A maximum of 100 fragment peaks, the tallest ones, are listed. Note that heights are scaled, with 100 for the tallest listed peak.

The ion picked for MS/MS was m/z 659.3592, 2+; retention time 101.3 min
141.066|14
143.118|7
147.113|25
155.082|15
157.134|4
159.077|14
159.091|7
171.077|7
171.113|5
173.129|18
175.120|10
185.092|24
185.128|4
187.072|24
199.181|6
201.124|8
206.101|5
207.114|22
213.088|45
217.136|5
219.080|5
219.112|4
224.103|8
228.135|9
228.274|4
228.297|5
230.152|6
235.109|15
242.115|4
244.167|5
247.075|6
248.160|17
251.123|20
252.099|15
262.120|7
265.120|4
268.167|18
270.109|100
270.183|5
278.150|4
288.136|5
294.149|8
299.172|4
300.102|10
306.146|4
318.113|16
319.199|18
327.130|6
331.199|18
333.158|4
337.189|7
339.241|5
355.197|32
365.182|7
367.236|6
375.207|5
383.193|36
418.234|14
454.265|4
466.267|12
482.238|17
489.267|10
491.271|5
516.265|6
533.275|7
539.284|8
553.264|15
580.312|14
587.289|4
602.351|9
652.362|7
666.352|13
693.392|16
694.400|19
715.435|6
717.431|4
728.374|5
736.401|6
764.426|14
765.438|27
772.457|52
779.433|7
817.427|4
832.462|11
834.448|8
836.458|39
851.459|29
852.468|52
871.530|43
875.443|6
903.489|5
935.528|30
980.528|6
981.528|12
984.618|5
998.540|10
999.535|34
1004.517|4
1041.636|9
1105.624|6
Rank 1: DPGLVGLLASTM(+15.99)K
Certainty: 0.99
Other contenders: n/a
Modified residues: oxidation on M12 | Formula: C57H100N14O19S | Precursor mass error: +2.2 ppm | Intensity explained: 46% | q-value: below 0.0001 | Protein's organism: Bombyx mori | Precursor neutral mass: 1316.704 Da | Order not shown by the fragments: D1-P2, A9-T11
Annotated peaks: y1 at 147.113; a2 at 185.092; b2 at 213.088; y2-CH4SO at 230.152; a3 at 242.115; b3-H2O at 252.099; internal PGL at 268.167; b3 at 270.109; internal GLV at 270.183; y2 at 294.149; y3-CH4SO at 331.199; a4 at 355.197; b4-H2O at 365.182; internal PGLV at 367.236; b4 at 383.193; y4-CH4SO at 418.234; y5-CH4SO at 489.267; b6 at 539.284; y5 at 553.264; y6-CH4SO at 602.351; b7 at 652.362; y6 at 666.352; y7-CH4SO at 715.435; y8-CH4SO at 772.457; y7 at 779.433; y8 at 836.458; y9-CH4SO at 871.530; y9 at 935.528; y11-CH4SO at 1041.636; y11 at 1105.624
Apparently also in the isolation window: ADMFSALNFATK, 2+, precursor 658.32. Ions: b2 at 187.072; y2 at 248.160; b3 at 318.113; y3 at 319.199; y4 at 466.267; y5 at 580.312; y6 at 693.392; y8 at 851.459; y9 at 998.540

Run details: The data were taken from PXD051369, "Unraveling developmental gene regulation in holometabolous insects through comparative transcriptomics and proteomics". The specimen is from Bombyx mori. Sample details: material: whole animal; time: pupa, day 3 post-pupation; stage: pupa. enzyme=trypsin. Instrument: Orbitrap Exploris 480 (fragmentation by HCD).